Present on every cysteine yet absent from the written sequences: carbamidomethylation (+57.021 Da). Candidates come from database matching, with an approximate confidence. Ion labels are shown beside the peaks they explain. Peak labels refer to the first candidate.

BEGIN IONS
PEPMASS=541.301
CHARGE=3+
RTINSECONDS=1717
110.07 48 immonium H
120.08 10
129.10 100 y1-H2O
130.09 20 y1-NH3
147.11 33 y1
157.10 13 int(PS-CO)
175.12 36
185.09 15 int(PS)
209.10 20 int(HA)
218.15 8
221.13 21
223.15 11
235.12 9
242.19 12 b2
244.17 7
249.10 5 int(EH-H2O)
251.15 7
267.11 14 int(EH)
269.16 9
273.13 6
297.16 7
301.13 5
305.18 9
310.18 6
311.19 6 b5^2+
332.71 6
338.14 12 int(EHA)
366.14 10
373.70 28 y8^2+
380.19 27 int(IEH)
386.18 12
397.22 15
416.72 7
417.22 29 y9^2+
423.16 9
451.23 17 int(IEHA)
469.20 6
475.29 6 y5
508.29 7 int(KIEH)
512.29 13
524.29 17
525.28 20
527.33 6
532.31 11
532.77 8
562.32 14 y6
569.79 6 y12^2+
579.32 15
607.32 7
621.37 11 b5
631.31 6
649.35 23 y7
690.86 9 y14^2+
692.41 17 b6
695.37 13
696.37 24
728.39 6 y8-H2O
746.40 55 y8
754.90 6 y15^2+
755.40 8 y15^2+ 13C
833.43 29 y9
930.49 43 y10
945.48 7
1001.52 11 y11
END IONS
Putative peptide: IKIEHAPSPSSGGTLK
Probability correct: 99%
Chemical formula: C71H120N20O23 | Theoretical neutral mass: 1620.8835 Da | Bond coverage: 11 of 15 | Protein's organism: Homo sapiens | Observed mass: 1620.881 Da | Stretches of unproven order: I3-E4, G12-L15

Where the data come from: Species of origin: Homo sapiens. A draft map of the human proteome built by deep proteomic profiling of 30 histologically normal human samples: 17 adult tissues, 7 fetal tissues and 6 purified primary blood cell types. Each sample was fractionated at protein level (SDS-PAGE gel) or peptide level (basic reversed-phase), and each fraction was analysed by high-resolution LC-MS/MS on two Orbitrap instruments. Digest: trypsin. Precursors were fragmented using HCD.